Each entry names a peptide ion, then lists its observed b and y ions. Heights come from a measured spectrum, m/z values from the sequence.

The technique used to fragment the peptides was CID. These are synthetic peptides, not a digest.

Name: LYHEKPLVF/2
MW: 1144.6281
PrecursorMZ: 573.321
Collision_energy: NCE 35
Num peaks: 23
166.086 2 y1+
265.155 4 y2+
272.132 1 b4++
277.155 2 b2+
302.197 1 y5++
336.179 1 b5++
378.239 1 y3+
384.706 1 b6++
414.214 12 b3+
435.248 100 y7++
441.248 2 b7++
475.292 4 y4+
490.782 55 b8++
516.779 10 y8++
543.256 7 b4+
603.386 6 y5+
671.351 3 b5+
732.429 13 y6+
768.404 1 b6+
869.488 9 y7+
881.488 7 b7+
980.556 8 b8+
1032.551 1 y8+

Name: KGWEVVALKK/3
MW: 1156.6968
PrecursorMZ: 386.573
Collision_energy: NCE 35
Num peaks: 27
147.113 4 y1+
186.124 1 b2+
194.650 1 y3++
230.168 12 y4++
251.126 1 b4++
275.208 3 y2+
279.702 20 y5++
300.661 2 b5++
329.237 10 y6++
350.195 3 b6++
372.203 1 b3+
385.713 1 b7++
388.292 1 y3+
393.758 1 y7++
442.255 1 b8++
459.329 100 y4+
486.797 3 y8++
501.246 18 b4+
506.303 2 b9++
515.308 33 y9++
558.397 22 y5+
600.314 35 b5+
657.466 2 y6+
699.382 6 b6+
770.420 2 b7+
786.508 1 y7+
883.504 1 b8+

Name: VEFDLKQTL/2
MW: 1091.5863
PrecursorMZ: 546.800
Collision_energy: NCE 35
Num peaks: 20
229.118 47 b2+
233.150 11 y2+
245.155 1 y4++
359.211 1 y6++
361.208 4 y3+
376.187 8 b3+
430.729 2 b7++
432.745 9 y7++
481.253 46 b8++
489.303 25 y4+
491.214 11 b4+
497.266 2 y8++
602.387 15 y5+
604.298 20 b5+
717.414 20 y6+
732.393 5 b6+
860.451 19 b7+
864.483 100 y7+
961.499 19 b8+
993.525 4 y8+

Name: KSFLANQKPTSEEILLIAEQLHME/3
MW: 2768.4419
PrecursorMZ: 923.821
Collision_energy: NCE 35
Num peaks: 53
265.126 1 y4++
279.101 1 y2+
329.155 1 y5++
331.187 1 b6++
363.203 1 b3+
395.216 1 b7++
416.160 8 y3+
429.195 1 y7++
459.264 2 b8++
476.287 3 b4+
529.244 7 y4+
542.279 2 y9++
547.324 5 b5+
558.314 2 b10++
655.363 1 y11++
657.302 14 y5+
661.367 4 b6+
666.351 4 b12++
730.873 10 b13++
784.405 11 y13++
786.345 35 y6+
787.415 24 b14++
789.425 14 b7+
843.957 54 b15++
857.382 55 y7+
878.445 7 y15++
900.499 100 b16++
917.520 1 b8+
926.972 1 y16++
957.041 69 b17++
970.466 48 y8+
992.559 53 b18++
1014.573 4 b9+
1057.081 28 b19++
1083.550 29 y9+
1112.070 3 y19++
1115.621 6 b10+
1121.110 23 b20++
1147.589 5 y20++
1177.652 37 b21++
1196.634 16 y10+
1202.653 3 b11+
1277.665 3 y22++
1309.718 3 y11+
1321.181 5 y23++
1331.695 1 b12+
1438.761 2 y12+
1460.738 2 b13+
1567.804 1 y13+
1573.822 1 b14+
1654.836 1 y14+
1686.906 1 b15+
1799.990 1 b16+

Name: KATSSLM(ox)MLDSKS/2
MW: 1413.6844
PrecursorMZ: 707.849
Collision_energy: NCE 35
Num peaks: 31
200.139 1 b2+
234.145 3 y2+
301.187 3 b3+
321.177 32 y3+
368.189 1 b7++
388.219 5 b4+
414.186 1 y7++
433.709 1 b8++
436.204 17 y4+
475.251 4 b5+
490.251 1 b9++
514.244 2 y9++
547.765 3 b10++
549.288 10 y5+
588.335 15 b6+
591.281 5 b11++
608.283 3 y11++
655.328 95 b12++
680.328 61 y6+
735.371 13 b7+
827.364 10 y7+
866.411 17 b8+
940.448 7 y8+
979.495 49 b9+
1027.480 18 y9+
1094.522 100 b10+
1114.512 10 y10+
1181.554 43 b11+
1215.560 19 y11+
1286.597 22 y12+
1309.649 1 b12+

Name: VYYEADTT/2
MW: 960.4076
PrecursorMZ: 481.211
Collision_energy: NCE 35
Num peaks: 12
221.113 4 y2+
263.139 100 b2+
336.140 4 y3+
407.177 4 y4+
426.202 22 b3+
536.220 6 y5+
555.245 18 b4+
626.282 19 b5+
699.283 38 y6+
741.309 13 b6+
842.357 17 b7+
862.346 2 y7+

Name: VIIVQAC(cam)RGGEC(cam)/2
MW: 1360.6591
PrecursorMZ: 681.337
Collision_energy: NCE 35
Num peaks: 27
213.160 22 b2+
308.091 15 y2+
326.244 43 b3+
365.113 6 y3+
405.155 1 y7++
422.134 35 y4+
425.312 32 b4+
469.184 4 y8++
470.773 1 b8++
499.284 2 b9++
518.719 20 y9++
527.795 3 b10++
553.371 27 b5+
575.261 74 y10++
578.235 36 y5+
592.316 29 b11++
624.408 41 b6+
738.266 59 y6+
784.439 13 b7+
809.303 82 y7+
937.361 82 y8+
940.540 71 b8+
997.561 14 b9+
1036.430 73 y9+
1054.583 41 b10+
1149.514 34 y10+
1183.625 100 b11+

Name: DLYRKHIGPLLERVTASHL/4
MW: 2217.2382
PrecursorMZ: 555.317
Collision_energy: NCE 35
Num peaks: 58
214.119 1 y4++
226.131 2 b5+++
229.118 6 b2+
261.821 1 y7+++
264.642 1 y5++
269.161 7 y2+
274.645 1 b4++
314.177 1 y6++
328.519 2 b8+++
338.692 1 b5++
356.193 5 y3+
360.870 1 b9+++
380.224 1 y10+++
392.182 7 b3+
392.227 7 y7++
398.565 46 b10+++
407.222 8 b6++
412.575 20 y11+++
427.230 5 y4+
431.582 2 y12+++
436.259 3 b11+++
456.749 5 y8++
463.764 35 b7++
479.273 9 b12+++
492.275 19 b8++
513.291 9 y9++
514.963 40 y14+++
531.307 5 b13+++
540.801 23 b9++
569.833 6 y10++
597.343 5 b10++
598.012 6 b15+++
609.695 5 y16+++
618.359 37 y11++
621.691 8 b16+++
627.346 8 y6+
646.870 100 y12++
664.050 55 y17+++
676.378 31 b5+
703.412 37 y13++
718.406 11 b12++
771.941 6 y14++
783.447 6 y7+
796.457 4 b13++
813.437 8 b6+
845.991 2 b14++
896.515 3 b15++
912.490 2 y8+
926.521 2 b7+
932.034 2 b16++
975.550 8 b17++
983.542 2 b8+
995.571 1 y17++
1025.574 5 y9+
1080.595 1 b9+
1138.658 1 y10+
1193.679 1 b10+
1292.732 1 y12+

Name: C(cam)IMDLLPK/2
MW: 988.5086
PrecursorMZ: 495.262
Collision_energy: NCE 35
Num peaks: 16
147.113 1 y1+
244.166 19 y2+
274.122 21 b2+
293.184 1 y5++
357.250 7 y3+
358.704 3 y6++
405.162 6 b3+
415.246 1 y7++
470.334 10 y4+
520.189 6 b4+
585.361 15 y5+
633.273 6 b5+
716.401 100 y6+
746.358 13 b6+
829.485 2 y7+
843.410 2 b7+

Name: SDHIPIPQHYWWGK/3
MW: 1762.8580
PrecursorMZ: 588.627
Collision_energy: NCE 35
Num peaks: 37
203.066 1 b2+
204.134 1 y2+
227.108 1 b4++
275.635 1 b5++
332.177 1 b6++
340.125 24 b3+
370.182 1 y5++
380.703 1 b7++
390.214 3 y3+
438.711 8 y6++
444.732 1 b8++
453.209 29 b4+
502.741 1 y7++
513.262 3 b9++
550.262 3 b5+
551.267 61 y8++
576.293 10 y4+
594.793 1 b10++
607.809 2 y9++
656.335 100 y10++
663.346 10 b6+
687.833 2 b11++
712.877 25 y11++
739.356 11 y5+
760.399 1 b7+
781.407 3 y12++
809.383 4 b13++
838.920 1 y13++
876.415 9 y6+
888.457 3 b8+
1004.474 1 y7+
1025.516 1 b9+
1101.526 12 y8+
1188.580 1 b10+
1214.611 1 y9+
1311.663 1 y10+
1374.659 1 b11+